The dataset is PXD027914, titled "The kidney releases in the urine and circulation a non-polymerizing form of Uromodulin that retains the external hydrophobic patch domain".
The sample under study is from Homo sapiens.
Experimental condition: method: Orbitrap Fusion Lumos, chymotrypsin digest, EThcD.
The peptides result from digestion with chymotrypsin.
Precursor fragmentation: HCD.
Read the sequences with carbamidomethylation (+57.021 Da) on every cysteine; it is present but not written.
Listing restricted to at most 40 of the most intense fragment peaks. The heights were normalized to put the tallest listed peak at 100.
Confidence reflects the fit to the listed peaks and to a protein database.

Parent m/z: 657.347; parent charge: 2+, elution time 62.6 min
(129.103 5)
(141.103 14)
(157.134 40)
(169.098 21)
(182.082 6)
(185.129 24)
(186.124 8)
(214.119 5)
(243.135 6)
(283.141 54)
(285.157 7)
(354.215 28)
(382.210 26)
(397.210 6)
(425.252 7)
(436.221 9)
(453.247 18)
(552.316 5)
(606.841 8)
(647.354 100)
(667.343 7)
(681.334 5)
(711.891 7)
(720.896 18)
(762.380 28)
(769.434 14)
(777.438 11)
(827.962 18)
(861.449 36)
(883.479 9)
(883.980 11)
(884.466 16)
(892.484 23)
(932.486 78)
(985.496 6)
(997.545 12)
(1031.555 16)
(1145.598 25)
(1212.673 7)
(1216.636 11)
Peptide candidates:
1) PANVAVDPVERF, firm
Calculated mass: 1312.6776 Da
Bond coverage: 7 of 11
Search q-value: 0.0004
Source protein: Pro-epidermal growth factor (EGF, P01133)
Position in protein: 160-171
Order taken from the database: P8-F12
Peak annotations:
141.103 → a2
169.098 → b2
186.124 → NV-CO internal
214.119 → NV internal
283.141 → b3
285.157 → ANV internal
354.215 → a4
382.210 → b4
425.252 → a5
436.221 → b5-NH3
453.247 → b5
552.316 → b6
647.354 → y5
667.343 → b7
762.380 → y6
861.449 → y7
932.486 → y8
1031.555 → y9
1145.598 → y10
1216.636 → y11